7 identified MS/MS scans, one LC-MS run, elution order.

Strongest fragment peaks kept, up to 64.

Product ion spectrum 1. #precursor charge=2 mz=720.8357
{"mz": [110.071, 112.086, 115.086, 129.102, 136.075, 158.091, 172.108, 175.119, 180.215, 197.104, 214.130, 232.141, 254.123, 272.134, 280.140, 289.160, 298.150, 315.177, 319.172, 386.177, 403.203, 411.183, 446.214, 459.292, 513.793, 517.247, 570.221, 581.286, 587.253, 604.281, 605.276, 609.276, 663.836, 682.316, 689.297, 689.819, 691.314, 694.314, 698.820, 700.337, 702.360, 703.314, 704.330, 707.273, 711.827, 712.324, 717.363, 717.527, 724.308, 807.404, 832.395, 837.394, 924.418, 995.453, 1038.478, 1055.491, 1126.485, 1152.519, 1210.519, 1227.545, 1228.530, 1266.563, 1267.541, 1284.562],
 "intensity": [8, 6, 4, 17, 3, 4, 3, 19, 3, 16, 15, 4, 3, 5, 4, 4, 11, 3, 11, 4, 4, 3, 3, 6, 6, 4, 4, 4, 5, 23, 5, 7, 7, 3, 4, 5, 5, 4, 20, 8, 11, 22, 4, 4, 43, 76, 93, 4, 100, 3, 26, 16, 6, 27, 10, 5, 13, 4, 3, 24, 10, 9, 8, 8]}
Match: GRTMYDISNNNR
Assignment confidence: 99%
Annotated peaks:
ion	m/z
b6	724.308
y6	717.363
precursor-NH3^2	712.324
precursor-H2O^2	711.827
y8	995.453
y7	832.395
y10	1227.545
y5	604.281
y1	175.119
b7	837.394
b2-NH3	197.104
b2	214.130
y9	1126.485
b3-NH3	298.150
b9	1038.478
b11	1266.563
y6-NH3	700.337
b5	609.276
b8	924.418
imm(R-NH3)	112.086
y2-NH3	272.134
y10-H2O^2	605.276
y5-NH3	587.253
b10	1152.519
y1-NH3	158.091
y4	517.247
y3-NH3	386.177
b6-NH3	707.273
y3	403.203
a5	581.286
y2	289.160
b4	446.214
imm(Y)	136.075
b3	315.177
y10-NH3	1210.519

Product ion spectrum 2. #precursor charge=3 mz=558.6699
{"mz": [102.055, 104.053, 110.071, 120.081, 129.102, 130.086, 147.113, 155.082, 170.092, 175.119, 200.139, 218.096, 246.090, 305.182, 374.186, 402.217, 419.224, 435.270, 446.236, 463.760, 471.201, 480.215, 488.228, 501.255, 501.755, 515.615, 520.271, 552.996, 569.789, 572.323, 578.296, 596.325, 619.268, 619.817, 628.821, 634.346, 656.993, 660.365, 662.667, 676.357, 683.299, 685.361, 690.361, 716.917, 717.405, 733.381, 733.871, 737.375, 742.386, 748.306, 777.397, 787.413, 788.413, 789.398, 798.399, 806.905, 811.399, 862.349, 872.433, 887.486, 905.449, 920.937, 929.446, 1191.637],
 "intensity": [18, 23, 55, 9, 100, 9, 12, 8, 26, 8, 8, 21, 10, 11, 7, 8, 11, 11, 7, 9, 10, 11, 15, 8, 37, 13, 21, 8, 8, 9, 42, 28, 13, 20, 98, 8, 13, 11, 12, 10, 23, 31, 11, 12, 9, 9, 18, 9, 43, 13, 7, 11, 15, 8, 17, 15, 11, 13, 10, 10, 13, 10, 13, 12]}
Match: KILKPGILKSEYER
Assignment confidence: 90%
Annotated peaks:
ion	m/z
y10^2	596.325
y5	683.299
imm(E)	102.055
y10	1191.637
y12^2	716.917
y11^2	660.365
y6	811.399
y1	175.119
precursor-NH3^3	552.996
Probably mixed in: NMKNMENLTNDRLHTNGTK (4+), giving y1 147.113, b2 246.090, y3 305.182, b3 374.186, y4 419.224, b4 488.228, y5 520.271, b5 619.268, b7 862.349

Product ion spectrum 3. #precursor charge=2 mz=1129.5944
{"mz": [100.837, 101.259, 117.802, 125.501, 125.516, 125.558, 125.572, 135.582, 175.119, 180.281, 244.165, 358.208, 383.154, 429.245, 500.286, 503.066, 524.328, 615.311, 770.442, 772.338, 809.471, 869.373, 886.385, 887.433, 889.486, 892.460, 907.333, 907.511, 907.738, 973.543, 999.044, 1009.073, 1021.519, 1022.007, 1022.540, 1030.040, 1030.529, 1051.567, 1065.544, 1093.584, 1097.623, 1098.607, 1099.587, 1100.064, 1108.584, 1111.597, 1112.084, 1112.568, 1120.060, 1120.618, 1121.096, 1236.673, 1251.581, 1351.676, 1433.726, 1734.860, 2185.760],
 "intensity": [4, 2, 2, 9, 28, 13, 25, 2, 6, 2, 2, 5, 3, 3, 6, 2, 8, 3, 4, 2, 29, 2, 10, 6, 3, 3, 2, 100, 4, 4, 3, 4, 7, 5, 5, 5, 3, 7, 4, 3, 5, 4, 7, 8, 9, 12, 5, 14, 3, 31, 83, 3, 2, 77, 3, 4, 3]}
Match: KAPARPGFPQGEDHPVVNVSR
Assignment confidence: 90%
Annotated peaks:
ion	m/z
y8	907.511
precursor-NH3^2	1121.096
b13	1351.676
b5	524.328
y19-NH3^2	1021.519
y1	175.119
y19^2	1030.040
y9	1022.540
y16	1734.860
y7	770.442
y20^2	1065.544
b12	1236.673
y13	1433.726
b17^2	892.460
y8-H2O	889.486

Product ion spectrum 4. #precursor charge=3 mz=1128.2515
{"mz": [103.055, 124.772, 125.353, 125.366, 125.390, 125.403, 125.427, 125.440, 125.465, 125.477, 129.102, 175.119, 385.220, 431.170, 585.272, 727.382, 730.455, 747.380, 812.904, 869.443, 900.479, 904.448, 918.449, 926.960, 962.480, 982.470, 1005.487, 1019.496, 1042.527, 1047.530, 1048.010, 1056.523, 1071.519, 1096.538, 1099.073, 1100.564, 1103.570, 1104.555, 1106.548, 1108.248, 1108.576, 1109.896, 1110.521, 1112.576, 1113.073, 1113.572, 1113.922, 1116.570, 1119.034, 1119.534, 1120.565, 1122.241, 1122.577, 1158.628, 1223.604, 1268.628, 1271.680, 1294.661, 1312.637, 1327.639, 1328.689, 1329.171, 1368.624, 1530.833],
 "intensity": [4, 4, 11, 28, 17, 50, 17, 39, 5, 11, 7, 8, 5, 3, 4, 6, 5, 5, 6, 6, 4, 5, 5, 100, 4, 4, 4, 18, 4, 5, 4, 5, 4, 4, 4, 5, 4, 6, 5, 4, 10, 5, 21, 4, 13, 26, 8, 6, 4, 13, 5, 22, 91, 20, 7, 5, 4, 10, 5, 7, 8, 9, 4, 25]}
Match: RVERGEAPLFNSHMLDASTLPMAENLKLSR
Assignment confidence: 90%
Annotated peaks:
ion	m/z
b16^2	926.960
precursor-NH3^3	1122.577
b20^2 isotope	1113.572
y14	1530.833
precursor-H2O^3	1122.241
y10	1158.628
b20^2	1113.073
y1	175.119
y24^2	1328.689
b20-NH3^2	1104.555
b15^2	869.443
b14^2	812.904
b6	727.382
b16-NH3^2	918.449
b13^2	747.380
b3	385.220
b19^2	1056.523
y6	730.455
b17^2	962.480
b19-NH3^2	1048.010

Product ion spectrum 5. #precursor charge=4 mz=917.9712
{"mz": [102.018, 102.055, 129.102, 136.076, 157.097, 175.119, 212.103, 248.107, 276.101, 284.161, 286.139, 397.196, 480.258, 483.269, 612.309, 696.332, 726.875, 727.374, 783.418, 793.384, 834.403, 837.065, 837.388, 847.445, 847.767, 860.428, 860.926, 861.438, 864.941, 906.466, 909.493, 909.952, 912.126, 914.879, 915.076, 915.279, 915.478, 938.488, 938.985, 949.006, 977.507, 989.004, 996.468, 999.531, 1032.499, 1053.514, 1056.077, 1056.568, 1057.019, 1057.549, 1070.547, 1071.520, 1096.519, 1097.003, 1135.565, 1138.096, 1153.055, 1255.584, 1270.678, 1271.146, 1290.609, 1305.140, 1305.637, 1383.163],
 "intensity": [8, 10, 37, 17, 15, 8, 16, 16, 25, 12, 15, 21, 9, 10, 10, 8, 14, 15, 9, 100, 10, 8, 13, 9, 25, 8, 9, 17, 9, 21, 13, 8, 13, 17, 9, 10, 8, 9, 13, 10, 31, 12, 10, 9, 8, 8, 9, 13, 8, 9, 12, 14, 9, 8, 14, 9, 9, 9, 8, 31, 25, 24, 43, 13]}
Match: GVELTGYVKIPEDGAYTFYLTTDENKGSKAFVR
Assignment confidence: 90%
Annotated peaks:
ion	m/z
y23^2 isotope	1305.637
a2	129.102
y23^2	1305.140
imm(Y)	136.076
y13^2 isotope	727.374
b2	157.097
b3	286.139
y13^2	726.875
y16^2 isotope	938.985
y17^2	989.004
y18^2	1070.547
imm(E)	102.055
y15^2	864.941
y16^2	938.488
y14^2	783.418
y1	175.119

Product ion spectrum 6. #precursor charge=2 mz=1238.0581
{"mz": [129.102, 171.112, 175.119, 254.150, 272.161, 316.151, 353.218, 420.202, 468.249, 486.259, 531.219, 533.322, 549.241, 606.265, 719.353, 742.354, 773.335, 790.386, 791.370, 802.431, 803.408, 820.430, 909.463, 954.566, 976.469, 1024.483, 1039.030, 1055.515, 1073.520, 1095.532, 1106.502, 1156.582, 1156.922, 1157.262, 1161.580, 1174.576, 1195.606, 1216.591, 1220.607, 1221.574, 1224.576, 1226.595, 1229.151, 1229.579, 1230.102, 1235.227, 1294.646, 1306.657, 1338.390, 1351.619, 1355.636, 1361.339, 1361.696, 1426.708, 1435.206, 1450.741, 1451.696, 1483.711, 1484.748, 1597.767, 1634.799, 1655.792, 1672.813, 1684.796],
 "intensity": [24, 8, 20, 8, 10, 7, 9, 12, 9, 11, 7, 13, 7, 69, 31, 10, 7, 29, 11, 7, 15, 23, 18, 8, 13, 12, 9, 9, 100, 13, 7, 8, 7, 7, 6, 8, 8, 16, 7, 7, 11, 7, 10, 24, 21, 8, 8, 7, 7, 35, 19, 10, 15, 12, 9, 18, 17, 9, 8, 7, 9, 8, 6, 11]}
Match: FGGEGTGGQSFVDYPWAIGENMR
Assignment confidence: 99%
Annotated peaks:
ion	m/z
y9	1073.520
y5	606.265
y11	1351.619
y6	719.353
y7	790.386
y1	175.119
y8	976.469
y3	420.202
y14	1684.796
y9-H2O	1055.515
int(IG)	171.112
b6-H2O	531.219
b9-H2O	773.335
y13	1597.767
b12-H2O	1106.502
b6	549.241

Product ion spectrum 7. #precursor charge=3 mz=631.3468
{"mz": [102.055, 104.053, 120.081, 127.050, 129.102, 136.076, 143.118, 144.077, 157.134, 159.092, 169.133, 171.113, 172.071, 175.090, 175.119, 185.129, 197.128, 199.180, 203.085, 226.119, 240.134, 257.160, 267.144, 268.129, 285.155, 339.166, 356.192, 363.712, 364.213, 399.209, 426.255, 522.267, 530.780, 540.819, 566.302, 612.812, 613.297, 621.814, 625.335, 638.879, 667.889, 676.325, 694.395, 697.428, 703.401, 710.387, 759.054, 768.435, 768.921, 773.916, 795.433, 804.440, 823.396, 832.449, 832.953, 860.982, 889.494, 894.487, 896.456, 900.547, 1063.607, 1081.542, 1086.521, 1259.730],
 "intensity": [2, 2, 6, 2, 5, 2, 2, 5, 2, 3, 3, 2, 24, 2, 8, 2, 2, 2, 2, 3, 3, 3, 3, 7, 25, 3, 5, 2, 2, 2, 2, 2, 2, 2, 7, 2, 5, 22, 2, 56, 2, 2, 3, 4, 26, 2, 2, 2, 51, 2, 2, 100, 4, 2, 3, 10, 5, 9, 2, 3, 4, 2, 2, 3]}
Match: NGLAMEPVYAFRLLAAR
Assignment confidence: 99%
Annotated peaks:
ion	m/z
y14^2	804.440
y11^2	638.879
y13^2	768.921
y12^2	703.401
b3	285.155
b2	172.071
y15^2	860.982
y1	175.119
b3-NH3	268.129
imm(F)	120.081
a2	144.077
b4	356.192
y16^2	889.494
y9-NH3	1063.607
y11-NH3	1259.730
a3	257.160
y12-H2O^2	694.395
int(PV-CO)	169.133
b4-NH3	339.166
b3-H2O	267.144
y8-NH3	900.547
int(AM)	203.085
int(GL-CO)	143.118
imm(M)	104.053
int(AM-CO)	175.090
imm(Y)	136.076
precursor-H2O^3	625.335
int(GL)	171.113
y9^2	540.819
imm(E)	102.055
int(PV)	197.128
int(LA-CO)	157.134
y14-H2O^2	795.433
int(LA)	185.129

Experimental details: The sample is from Akkermansia muciniphila ATCC BAA-835. The sample: strain: MucT (ATCC BAA-835); material: cells; medium: basal medium; treatment: vehicle control; time: 21 h. Digestion was done with trypsin. These are HCD spectra acquired on Orbitrap Exploris 480.